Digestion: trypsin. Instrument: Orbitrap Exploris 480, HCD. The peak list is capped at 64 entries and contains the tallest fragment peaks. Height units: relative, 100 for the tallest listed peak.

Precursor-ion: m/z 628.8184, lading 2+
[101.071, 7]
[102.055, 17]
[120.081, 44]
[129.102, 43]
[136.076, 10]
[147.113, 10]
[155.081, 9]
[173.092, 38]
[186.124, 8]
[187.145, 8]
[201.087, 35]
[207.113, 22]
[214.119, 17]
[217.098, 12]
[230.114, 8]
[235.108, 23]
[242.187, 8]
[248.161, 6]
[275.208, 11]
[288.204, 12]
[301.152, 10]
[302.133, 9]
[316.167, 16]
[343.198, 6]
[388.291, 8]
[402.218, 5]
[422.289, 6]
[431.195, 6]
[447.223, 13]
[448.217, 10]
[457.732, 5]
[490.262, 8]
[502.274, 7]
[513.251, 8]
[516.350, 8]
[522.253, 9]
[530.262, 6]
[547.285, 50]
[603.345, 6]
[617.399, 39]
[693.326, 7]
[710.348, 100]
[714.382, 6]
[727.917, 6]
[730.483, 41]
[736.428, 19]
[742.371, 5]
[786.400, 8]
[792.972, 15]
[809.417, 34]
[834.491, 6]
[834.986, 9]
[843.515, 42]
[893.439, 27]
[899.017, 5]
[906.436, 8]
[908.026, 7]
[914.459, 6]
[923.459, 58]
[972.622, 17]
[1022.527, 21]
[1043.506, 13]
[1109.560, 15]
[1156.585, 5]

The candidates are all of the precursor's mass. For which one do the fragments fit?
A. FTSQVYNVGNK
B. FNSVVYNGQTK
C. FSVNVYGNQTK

C.

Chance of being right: 99%
Identified fragments: {"y1": 147.11, "y2": 248.16, "y4": 490.26, "y7": 809.42, "y8": 923.46, "y9": 1022.53, "y10": 1109.56, "b2": 235.11, "b4": 448.22, "b5": 547.29, "b6": 710.35, "y1-H2O": 129.10, "y8-NH3": 906.44, "b2-H2O": 217.10, "b3-H2O": 316.17, "b4-NH3": 431.20, "b5-NH3": 530.26, "b6-NH3": 693.33, "a2": 207.11, "int. VN-CO": 186.12, "int. VN": 214.12, "int. QT": 230.11, "int. SVN": 301.15, "immonium Q": 101.07, "immonium F": 120.08, "immonium Y": 136.08}
Apparently also in the isolation window: AETLKDQQELITQLKK (3+), giving b2 201.09, y2 275.21, b3 302.13, y3 388.29, y4 516.35, y5 617.40, y6 730.48, b7 786.40, b8 914.46, b9 1043.51, b10 1156.59